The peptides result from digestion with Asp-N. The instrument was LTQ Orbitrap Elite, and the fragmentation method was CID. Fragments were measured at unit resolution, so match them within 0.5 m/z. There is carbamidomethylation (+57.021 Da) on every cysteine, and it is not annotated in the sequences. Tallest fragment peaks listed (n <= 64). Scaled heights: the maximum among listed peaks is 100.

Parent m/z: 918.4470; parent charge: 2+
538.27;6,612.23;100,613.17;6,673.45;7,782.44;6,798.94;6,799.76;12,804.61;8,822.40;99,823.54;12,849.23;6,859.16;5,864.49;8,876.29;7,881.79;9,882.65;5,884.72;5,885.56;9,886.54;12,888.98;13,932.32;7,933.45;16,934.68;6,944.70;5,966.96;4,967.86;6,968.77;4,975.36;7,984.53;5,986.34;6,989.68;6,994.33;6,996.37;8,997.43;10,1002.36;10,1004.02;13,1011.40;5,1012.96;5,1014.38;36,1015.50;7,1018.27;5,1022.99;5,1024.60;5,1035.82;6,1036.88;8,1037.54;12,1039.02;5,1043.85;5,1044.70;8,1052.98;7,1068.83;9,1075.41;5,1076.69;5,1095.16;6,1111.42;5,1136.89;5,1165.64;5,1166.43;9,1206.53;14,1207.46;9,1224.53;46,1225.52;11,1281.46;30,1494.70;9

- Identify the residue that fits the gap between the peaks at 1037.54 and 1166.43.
  Observed 128.89, residue mass 129.04, matched to glutamate (E).

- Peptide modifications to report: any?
  No, there is none to report.

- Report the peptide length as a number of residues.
  A total of 16 residues.

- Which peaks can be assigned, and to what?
  y5+ = 612.23, y7+ = 822.40, y9+ = 1037.54, y10+ = 1166.43, y11+ = 1281.46, y13+ = 1494.70, b8+ = 886.54, b9+ = 1014.38, b10+ = 1111.42, b11+ = 1224.53, y8-NH3+ = 933.45, b5-NH3+ = 538.27, b7-NH3+ = 782.44, b9-H2O+ = 996.37, b9-NH3+ = 997.43, b11-H2O+ = 1206.53, y5+ iso1 = 613.17, y7+ iso1 = 823.54, b9+ iso1 = 1015.50, b11-H2O+ iso1 = 1207.46, b11+ iso1 = 1225.52

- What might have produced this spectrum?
  DLINVDESQPIPEVHM
Probability: 0.99
Close rivals: nothing close

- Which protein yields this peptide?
  Sterol-4-alpha-carboxylate 3-dehydrogenase erg26, decarboxylating (erg26, O43050), residues 126 to 141.

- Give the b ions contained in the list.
  b8, b9, b10 and b11.

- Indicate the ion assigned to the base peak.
  Assignment for m/z 612.23: y5+, i.e. the last 5 residues (PEVHM), charge 1+.

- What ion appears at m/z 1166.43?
  The identity of the m/z 1166.43 peak is y10+: the last 10 residues (ESQPIPEVHM), charge 1+.